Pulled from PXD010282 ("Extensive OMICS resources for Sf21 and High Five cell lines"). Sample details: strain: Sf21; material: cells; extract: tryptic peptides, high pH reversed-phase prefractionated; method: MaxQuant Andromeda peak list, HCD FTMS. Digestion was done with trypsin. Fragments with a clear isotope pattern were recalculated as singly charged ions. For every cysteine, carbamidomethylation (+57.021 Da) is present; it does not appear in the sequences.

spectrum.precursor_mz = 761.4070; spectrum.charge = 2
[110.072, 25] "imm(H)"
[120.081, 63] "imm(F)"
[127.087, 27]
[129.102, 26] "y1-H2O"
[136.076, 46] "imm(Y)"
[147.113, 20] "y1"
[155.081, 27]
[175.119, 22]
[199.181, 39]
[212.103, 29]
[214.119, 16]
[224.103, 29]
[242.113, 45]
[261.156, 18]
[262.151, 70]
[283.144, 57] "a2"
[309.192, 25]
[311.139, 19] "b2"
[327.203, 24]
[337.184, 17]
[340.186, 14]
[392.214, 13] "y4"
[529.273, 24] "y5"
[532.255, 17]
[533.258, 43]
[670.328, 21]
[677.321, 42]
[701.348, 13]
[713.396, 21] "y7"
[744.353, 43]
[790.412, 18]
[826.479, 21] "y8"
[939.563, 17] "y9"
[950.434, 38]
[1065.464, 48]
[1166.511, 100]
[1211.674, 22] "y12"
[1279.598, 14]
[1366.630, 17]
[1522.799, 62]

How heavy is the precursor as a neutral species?
Applying (m/z − 1.00728) × 2 yields 1520.799 Da.

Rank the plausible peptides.
FYSGQLLAIHTSGK
Confidence: very high, 99%

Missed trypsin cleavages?
No site was missed.

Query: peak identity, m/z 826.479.
At m/z 826.479: y8, corresponding to the last 8 residues (LAIHTSGK), charge 1+.